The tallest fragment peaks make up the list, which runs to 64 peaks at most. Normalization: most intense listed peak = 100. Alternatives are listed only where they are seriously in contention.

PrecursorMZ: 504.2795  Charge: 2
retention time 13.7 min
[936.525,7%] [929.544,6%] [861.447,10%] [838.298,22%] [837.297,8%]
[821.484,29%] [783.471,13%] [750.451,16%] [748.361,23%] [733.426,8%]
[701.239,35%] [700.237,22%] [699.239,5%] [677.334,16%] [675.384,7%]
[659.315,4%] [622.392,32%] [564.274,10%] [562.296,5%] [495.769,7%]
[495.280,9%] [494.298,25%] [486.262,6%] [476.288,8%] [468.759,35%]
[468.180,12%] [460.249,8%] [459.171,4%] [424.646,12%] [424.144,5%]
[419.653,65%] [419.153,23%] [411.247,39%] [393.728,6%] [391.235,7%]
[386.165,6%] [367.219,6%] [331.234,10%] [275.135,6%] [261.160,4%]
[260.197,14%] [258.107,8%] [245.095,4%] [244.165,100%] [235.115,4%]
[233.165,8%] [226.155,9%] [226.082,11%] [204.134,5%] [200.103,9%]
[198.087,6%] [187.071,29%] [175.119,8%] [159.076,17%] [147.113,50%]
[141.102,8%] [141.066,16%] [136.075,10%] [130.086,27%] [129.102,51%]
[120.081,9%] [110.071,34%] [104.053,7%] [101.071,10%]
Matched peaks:
- Q immonium, 101.071
- y1-H2O, 129.102
- y1-NH3, 130.086
- Y immonium, 136.075
- y1, 147.113
- a2, 159.076
- b2, 187.071
- int(AQ), 200.103
- b3, 258.107
- y2, 260.197
- y3, 331.234
- y6-NH3 2+, 367.219
- b4, 386.165
- y7 2+, 411.247
- y8-NH3 2+, 460.249
- y8 2+, 468.759
- y4-H2O, 476.288
- y4, 494.298
- prec-H2O 2+, 495.280
- prec-NH3 2+, 495.769
- y5, 622.392
- b6-H2O, 659.315
- y6-NH3, 733.426
- b7, 748.361
- y6, 750.451
- y7, 821.484
- b8, 861.447
Best hit: ADAQKYALK (99%)
Chemical formula: C45H74N12O14; Mass error: -0.3 ppm; Matched intensity: 48%; Backbone bonds with an ion: 8 of 8; Protein's organism: Akkermansia muciniphila; Cleavage: one end was not made by the enzyme; Residues the ladder does not order: none

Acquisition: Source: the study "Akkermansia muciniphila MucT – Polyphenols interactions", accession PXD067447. Organism(s): Akkermansia muciniphila ATCC BAA-835. Experimental condition: strain: MucT (ATCC BAA-835); material: cells; medium: basal medium; treatment: vehicle control; time: 21 h. Digestion of the proteins employed trypsin. Instrument: Orbitrap Exploris 480; fragmentation: HCD.